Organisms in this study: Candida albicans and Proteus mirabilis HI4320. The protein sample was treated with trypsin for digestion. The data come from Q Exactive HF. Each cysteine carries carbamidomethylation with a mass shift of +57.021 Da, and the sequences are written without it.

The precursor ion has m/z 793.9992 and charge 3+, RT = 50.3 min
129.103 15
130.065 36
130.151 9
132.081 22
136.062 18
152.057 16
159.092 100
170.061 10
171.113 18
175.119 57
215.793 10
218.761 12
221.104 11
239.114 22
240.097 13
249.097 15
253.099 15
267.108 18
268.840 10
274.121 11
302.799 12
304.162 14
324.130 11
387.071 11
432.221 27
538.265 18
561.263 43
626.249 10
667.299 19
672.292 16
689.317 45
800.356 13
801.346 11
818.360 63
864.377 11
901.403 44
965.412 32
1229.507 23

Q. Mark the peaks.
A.
y1 +R	175.119
y2 +E	304.162
y3 +Q	432.221
y4 +E	561.263
y5 +Q	689.317
y6 +E	818.360
y7 +M(+15.99)	965.412
b2 +IG	171.113
b5 +ETH	538.265
b6 +E	667.299
b12	1229.507
y5-NH3	672.292
y6-H2O	800.356
y6-NH3	801.346
y7-CH4SO	901.403
b9-H2O	864.377
internal TH-H2O	221.104
internal TH	239.114
internal HE-H2O	249.097
internal HE	267.108
internal HEG	324.130
immonium W	159.092

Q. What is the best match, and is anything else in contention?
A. IGETHEGSATMDWM(+15.99)EQEQER (prob. 0.95); alternatively IGETHEGSATM(+15.99)DWMEQEQER (prob. 0.05)
Same sequence; the site is what is uncertain.

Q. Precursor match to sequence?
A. Calculated m/z: 793.9987; error: +0.6 ppm.